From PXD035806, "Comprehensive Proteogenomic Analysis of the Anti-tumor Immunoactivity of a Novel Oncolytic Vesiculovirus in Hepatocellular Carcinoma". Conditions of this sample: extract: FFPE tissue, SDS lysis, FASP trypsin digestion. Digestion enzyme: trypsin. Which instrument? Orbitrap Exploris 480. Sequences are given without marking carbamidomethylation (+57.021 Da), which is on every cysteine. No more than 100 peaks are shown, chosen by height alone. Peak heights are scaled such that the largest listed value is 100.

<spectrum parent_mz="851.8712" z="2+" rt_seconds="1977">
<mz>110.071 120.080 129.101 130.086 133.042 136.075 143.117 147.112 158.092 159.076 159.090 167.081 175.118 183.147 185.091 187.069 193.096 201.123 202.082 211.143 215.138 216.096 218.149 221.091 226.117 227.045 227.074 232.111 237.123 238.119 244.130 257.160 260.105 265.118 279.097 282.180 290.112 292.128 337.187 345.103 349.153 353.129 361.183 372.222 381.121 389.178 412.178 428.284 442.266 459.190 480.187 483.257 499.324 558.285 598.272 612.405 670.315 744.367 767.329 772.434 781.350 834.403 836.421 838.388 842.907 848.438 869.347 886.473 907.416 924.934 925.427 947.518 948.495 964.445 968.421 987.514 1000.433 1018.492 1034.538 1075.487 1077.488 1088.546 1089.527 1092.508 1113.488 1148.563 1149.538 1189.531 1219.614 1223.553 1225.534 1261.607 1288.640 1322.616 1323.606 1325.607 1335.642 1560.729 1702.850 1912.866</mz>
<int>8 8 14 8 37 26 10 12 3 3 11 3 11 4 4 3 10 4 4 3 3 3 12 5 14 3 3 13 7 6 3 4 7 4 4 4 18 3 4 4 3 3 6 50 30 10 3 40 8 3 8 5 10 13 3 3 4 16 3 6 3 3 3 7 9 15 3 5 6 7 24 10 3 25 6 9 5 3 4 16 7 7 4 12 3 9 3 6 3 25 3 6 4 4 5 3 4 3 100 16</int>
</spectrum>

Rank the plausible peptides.
- GYCVMQGYWGEPQK: near certain, 99%

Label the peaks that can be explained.
y1 (147.112), y3 (372.222), y5 (558.285), y6 (744.367), y7 (907.416), y8 (964.445), y9 (1092.508), y10 (1223.553), y11 (1322.616), b2 (221.091), b3 (381.121), b4 (480.187), y1-H2O (129.101), y1-NH3 (130.086), y2-H2O (257.160), y4-H2O (483.257), y9-NH3 (1075.487), a2 (193.096), a3 (353.129), int(GEPQ) (412.178), immonium C(cam) (133.042), immonium Y (136.075), immonium W (159.090)

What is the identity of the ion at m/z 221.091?
The peak at m/z 221.091 belongs to b2, i.e. the first 2 residues (GY), charge 1+.

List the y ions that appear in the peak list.
y1, y3, y5, y6, y7, y8, y9, y10 and y11.

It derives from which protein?
Medium-chain acyl-CoA ligase ACSF2, mitochondrial (Acsf2, Q8VCW8), residues 465 to 478.

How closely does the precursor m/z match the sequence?
Computed m/z 851.8713, giving -0.1 ppm error.